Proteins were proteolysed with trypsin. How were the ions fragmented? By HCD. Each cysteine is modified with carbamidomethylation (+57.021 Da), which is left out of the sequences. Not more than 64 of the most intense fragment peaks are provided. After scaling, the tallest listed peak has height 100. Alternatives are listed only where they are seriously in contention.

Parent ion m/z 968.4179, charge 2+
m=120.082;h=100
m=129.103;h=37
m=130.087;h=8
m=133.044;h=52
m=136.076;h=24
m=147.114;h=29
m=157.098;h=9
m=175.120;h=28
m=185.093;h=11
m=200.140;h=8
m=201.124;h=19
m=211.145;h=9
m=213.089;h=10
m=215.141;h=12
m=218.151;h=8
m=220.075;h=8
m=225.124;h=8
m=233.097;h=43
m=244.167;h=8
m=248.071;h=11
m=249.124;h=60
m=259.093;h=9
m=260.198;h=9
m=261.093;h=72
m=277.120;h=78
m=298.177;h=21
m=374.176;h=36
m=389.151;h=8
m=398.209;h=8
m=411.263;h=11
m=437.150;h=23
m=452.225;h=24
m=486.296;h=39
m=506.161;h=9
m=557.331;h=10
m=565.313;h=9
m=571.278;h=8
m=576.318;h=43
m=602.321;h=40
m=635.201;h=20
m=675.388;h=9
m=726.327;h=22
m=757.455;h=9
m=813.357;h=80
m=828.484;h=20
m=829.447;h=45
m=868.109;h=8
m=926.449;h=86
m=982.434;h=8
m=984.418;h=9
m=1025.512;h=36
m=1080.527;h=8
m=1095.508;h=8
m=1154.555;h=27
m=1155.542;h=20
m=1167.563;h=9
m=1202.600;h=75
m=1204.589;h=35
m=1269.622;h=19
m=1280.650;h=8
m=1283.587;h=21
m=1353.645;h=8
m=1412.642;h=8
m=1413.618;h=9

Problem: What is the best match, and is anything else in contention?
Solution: FECSEEEVLSCLYN[Deamidated]R, very strong

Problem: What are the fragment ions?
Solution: 120.082: imm(F) | 133.044: imm(C(cam)) | 136.076: imm(Y) | 175.120: y1 | 249.124: a2 | 277.120: b2 | 437.150: b3 | 506.161: int ECSE | 726.327: y5 | 813.357: y6 | 926.449: y7 | 1025.512: y8 | 1154.555: y9 | 1283.587: y10 | 1412.642: y11

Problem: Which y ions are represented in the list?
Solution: y1, y5, y6, y7, y8, y9, y10 and y11.